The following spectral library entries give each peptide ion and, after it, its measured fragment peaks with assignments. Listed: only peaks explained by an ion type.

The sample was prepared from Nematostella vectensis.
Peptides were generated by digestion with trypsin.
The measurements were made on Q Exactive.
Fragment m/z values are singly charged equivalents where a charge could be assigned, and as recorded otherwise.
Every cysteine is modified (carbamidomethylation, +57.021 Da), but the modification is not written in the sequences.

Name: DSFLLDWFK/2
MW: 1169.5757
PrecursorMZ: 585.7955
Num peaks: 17
84.081 4 imm(K-NH3)
86.097 27 imm(L/I)
120.081 100 imm(F)
129.102 11 y(1)-H2O
130.087 5 y(1)-NH3
147.113 5 y(1)
159.091 13 imm(W)
175.071 16 a(2)
203.066 5 b(2)
294.180 6 y(2)
332.124 23 b(3)-H2O
350.133 8 b(3)
415.200 4 internal LDW
480.260 11 y(3)
595.285 10 y(4)
708.372 30 y(5)
821.452 20 y(6)
ID confidence: 0.99

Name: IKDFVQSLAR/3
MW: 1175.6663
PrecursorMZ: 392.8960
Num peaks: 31
84.045 32 imm(Q-NH3)
84.081 32 imm(K-NH3)
86.097 100 imm(L/I)
101.071 21 imm(Q)
112.087 3 imm(R-NH3)
120.081 50 imm(F)
158.092 6 y(1)-NH3
173.129 8 internal SL-CO
175.119 36 y(1)
201.124 6 internal SL
229.130 8 y(2)-NH3
235.108 10 internal DF-CO
242.187 3 b(2)
244.129 4 b(4)-NH3^2+
246.156 25 y(2)
263.103 11 internal DF
357.214 6 b(3)
359.240 16 y(3)
362.173 5 internal DFV
391.197 4 internal KDF
446.271 73 y(4)
468.246 5 y(8)^2+
476.284 4 a(4)
490.267 3 internal KDFV
504.282 9 b(4)
532.297 6 y(9)^2+
556.320 22 y(5)-H2O
557.305 32 y(5)-NH3
574.331 29 y(5)
575.352 35 a(5)
603.349 5 b(5)
ID confidence: 0.99